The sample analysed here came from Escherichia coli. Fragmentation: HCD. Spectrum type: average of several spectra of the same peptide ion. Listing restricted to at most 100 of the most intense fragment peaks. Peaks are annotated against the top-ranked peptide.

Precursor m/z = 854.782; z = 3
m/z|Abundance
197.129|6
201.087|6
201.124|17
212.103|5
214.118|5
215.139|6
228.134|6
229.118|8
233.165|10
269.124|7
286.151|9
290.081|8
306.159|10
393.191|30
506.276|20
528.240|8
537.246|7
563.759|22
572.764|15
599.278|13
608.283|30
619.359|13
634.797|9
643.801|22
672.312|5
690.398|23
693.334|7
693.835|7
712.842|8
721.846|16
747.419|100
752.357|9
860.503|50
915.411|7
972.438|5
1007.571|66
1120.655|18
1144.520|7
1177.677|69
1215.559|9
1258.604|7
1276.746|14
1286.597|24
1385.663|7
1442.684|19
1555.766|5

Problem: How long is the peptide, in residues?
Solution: Residue count: 24.

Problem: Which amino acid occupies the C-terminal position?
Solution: R (arginine).

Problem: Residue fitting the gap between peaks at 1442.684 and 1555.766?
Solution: The separation is 113.082, consistent with leucine or isoleucine (L/I) at residue mass 113.084.

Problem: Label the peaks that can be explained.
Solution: 201.124 (int. LS), 214.118 (int. AAA), 228.134 (int. AVG), 269.124 (b2-NH3), 286.151 (b2), 306.159 (y2), 393.191 (y3), 506.276 (y4), 528.240 (b9-H2O^2), 537.246 (b9^2), 563.759 (b10-H2O^2), 572.764 (b10^2), 599.278 (b11-H2O^2), 608.283 (b11^2), 619.359 (y5), 634.797 (b12-H2O^2), 643.801 (b12^2), 690.398 (y6), 693.334 (b13^2), 693.835 (b13^2 iso1), 712.842 (b14-H2O^2), 721.846 (b14^2), 747.419 (y7), 860.503 (y8), 915.411 (b7), 972.438 (b8), 1007.571 (y9), 1120.655 (y10), 1144.520 (b10), 1177.677 (y11), 1215.559 (b11), 1258.604 (a12), 1276.746 (y12), 1286.597 (b12), 1385.663 (b13), 1442.684 (b14), 1555.766 (b15)

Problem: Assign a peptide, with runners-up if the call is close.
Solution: ERPWC(+57.02)SVGTAAAVGIFIGALLSMR
Match confidence: firm
Competing matches: none found